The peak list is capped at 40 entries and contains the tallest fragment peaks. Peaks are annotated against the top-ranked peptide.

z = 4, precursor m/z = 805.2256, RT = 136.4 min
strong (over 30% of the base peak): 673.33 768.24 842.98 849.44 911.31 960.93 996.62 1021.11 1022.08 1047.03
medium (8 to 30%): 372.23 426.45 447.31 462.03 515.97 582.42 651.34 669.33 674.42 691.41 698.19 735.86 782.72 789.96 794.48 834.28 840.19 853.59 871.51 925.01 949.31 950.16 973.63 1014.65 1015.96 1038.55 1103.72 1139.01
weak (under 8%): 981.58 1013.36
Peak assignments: no assignments
Candidate sequences: unidentified

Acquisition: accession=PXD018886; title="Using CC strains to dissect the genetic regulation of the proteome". Taxon: Mus musculus. The sample: material: liver; strain: Collaborative Cross inbred strains (mixed); mixed: 10 Collaborative Cross mice of both sexes plus pooled reference channel. Cleaved with trypsin. The spectra come from Orbitrap Fusion Lumos, and fragmentation was by CID. The fragment scans are low resolution (about ±0.5 m/z).